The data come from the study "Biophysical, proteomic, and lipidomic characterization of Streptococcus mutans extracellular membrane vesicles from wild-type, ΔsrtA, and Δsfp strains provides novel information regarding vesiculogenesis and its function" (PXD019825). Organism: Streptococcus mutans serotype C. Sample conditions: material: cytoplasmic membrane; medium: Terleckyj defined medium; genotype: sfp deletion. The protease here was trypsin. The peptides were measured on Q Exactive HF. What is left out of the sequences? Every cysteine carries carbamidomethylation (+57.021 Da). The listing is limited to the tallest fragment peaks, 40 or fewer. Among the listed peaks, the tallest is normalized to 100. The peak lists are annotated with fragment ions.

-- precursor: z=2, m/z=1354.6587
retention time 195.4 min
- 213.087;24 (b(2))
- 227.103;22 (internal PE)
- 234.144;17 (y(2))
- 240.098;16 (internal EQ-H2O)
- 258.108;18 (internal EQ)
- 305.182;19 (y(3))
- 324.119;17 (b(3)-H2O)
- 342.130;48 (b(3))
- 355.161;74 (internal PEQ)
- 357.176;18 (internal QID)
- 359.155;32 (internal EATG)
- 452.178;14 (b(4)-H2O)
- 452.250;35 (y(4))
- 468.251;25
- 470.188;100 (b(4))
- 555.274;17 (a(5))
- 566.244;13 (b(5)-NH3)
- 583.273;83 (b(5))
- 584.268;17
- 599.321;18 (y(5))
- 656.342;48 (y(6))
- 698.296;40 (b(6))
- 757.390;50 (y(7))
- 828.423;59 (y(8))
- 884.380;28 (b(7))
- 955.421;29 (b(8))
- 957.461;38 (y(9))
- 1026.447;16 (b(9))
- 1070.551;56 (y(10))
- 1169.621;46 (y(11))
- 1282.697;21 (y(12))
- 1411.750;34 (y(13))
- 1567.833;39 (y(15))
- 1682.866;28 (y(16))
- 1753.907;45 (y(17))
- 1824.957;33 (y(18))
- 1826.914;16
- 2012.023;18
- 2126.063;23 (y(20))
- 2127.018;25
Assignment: DPEQIDWAADGVEIVLEATGFFASK, 99%
Modified residues: none | Elemental formula: C123H182N28O41 | Monoisotopic mass: 2707.3017 Da | Share of listed intensity explained: 92% | From protein: Glyceraldehyde-3-phosphate dehydrogenase (gapC, Q8DVV3) | Taxon: Streptococcus mutans | Precursor neutral mass: 2707.303 Da | Order not shown by the fragments: D1-P2, G11-V12, S24-K25